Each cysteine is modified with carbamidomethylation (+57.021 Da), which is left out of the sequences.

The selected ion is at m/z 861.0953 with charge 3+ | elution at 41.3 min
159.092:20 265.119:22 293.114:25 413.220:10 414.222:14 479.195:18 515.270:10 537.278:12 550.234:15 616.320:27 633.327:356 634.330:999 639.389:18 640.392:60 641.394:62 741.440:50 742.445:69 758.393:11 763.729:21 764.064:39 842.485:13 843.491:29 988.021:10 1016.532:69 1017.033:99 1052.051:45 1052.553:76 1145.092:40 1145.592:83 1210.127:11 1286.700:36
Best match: YEWAGGYAFHLPTVADAGKIEASK - 60%
Peak labels:
imm W: 159.092
a2: 265.119
b2: 293.114
b3: 479.195
b4: 550.234
y22 3+: 763.729
y22 3+ iso1: 764.064
y19 2+: 988.021
y20 2+: 1016.532
y20 2+ iso1: 1017.033
y21 2+: 1052.051
y21 2+ iso1: 1052.553
y22 2+: 1145.092
y22 2+ iso1: 1145.592
y13: 1286.700

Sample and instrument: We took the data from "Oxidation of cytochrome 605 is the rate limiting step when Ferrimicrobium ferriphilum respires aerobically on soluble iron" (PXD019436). Origin (species): Ferrimicrobium acidiphilum DSM 19497. The sample: strain: DSM 19497; material: cells. Protease for the digest: trypsin. Acquisition details: instrument Orbitrap Fusion, fragmentation HCD.